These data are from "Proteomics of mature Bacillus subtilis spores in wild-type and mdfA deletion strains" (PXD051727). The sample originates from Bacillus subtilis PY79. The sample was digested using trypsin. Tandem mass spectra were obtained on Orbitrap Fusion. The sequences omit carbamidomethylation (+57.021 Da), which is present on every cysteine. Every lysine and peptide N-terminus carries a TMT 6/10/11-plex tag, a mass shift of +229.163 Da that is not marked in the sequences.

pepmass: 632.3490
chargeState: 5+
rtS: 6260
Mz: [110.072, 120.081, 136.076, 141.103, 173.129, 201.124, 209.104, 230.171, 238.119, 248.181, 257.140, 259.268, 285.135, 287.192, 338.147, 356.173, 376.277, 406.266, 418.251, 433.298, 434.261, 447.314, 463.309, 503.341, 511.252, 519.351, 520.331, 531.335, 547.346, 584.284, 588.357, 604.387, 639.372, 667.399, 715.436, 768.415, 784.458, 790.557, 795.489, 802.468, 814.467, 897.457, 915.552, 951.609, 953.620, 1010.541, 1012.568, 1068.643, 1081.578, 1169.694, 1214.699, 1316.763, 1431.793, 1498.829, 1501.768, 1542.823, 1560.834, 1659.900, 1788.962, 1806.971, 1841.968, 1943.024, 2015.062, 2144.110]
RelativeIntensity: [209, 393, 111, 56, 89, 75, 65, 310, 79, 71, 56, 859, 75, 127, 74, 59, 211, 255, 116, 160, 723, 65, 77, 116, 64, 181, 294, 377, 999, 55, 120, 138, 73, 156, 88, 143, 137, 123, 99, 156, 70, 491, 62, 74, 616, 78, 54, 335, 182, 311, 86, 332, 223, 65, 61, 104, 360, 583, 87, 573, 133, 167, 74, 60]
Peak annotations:
y1	376.277
y2	433.298
y3	790.557
y4	953.620
y5	1068.643
y6	1169.694
y7	1316.763
y8	1431.793
y9	1560.834
y10	1659.900
y11	1806.971
y13	2015.062
y14	2144.110
b1	287.192
b2	434.261
b3	547.346
b5	715.436
b6	802.468
b7	915.552
b10	1214.699
b12	1498.829
b15	1841.968
y9-H2O	1542.823
y11-H2O	1788.962
b6-H2O	784.458
a2	406.266
a3	519.351
int. SL-CO	173.129
int. SL	201.124
int. AH	209.104
int. HF-CO	257.140
int. HF	285.135
int. EAH	338.147
int. AHF	356.173
immonium H	110.072
immonium F	120.081
immonium Y	136.076
intact tag	230.171
Best match: GFIPASLVEAHFVEDFTDYKGK (99%)
Mods: only the fixed ones
Chemical formula: C140[13C]12H228N29[15N]3O40
Mass error: -0.6 ppm
Cleavages seen: 20 of 21
Protein: Small ribosomal subunit protein bS1 homolog (ypfD, P38494)
Taxon: Bacillus subtilis
Order not shown by the fragments: P4-A5